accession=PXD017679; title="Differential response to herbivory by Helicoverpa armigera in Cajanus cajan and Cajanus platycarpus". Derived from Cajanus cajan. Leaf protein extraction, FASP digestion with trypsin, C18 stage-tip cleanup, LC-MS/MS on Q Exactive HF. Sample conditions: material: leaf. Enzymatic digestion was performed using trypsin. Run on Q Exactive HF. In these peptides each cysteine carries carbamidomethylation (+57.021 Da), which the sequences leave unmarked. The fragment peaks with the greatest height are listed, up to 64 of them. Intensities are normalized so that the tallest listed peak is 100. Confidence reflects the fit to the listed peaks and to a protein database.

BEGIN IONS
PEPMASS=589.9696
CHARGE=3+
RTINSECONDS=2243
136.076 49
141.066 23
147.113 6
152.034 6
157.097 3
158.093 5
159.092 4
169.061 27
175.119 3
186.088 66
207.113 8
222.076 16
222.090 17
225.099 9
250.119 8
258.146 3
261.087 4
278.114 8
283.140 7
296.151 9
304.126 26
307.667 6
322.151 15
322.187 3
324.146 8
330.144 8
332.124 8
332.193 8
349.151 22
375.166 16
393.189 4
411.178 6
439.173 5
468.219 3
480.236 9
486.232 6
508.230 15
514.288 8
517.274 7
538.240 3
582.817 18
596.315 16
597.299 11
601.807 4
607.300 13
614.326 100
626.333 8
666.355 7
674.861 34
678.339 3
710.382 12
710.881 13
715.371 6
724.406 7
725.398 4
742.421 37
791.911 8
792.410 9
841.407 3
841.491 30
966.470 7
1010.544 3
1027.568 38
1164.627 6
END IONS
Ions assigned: [(147.113, "y1"), (332.193, "y3"), (517.274, "y5"), (614.326, "y6"), (307.667, "y6 2+"), (742.421, "y7"), (841.491, "y8"), (1027.568, "y9"), (514.288, "y9 2+"), (1164.627, "y10"), (582.817, "y10 2+"), (626.333, "y11 2+"), (674.861, "y12 2+"), (710.382, "y13 2+"), (791.911, "y14 2+"), (186.088, "b2"), (349.151, "b3"), (258.146, "y2-NH3"), (597.299, "y6-NH3"), (725.398, "y7-NH3"), (1010.544, "y9-NH3"), (169.061, "b2-NH3"), (332.124, "b3-NH3"), (158.093, "a2"), (225.099, "SH internal"), (250.119, "NY-CO internal"), (278.114, "NY internal"), (283.140, "PGQ internal"), (296.151, "HW-CO internal"), (322.151, "PSH internal"), (324.146, "HW internal"), (393.189, "APSH internal"), (411.178, "SHW internal"), (468.219, "PGQGQ internal"), (508.230, "PSHW internal"), (607.300, "PSHWV internal"), (136.076, "Y immonium"), (159.092, "W immonium"), (710.881, "y13 2+ isotope"), (792.410, "y14 2+ isotope")]
Best candidate: ANYAPSHWVKPGQGQK
ID confidence: very high
Modified residues: none
Molecular formula: C80H118N24O22
Error: +1.0 ppm
Intensity explained: 76%
Bonds covered: 12 of 15
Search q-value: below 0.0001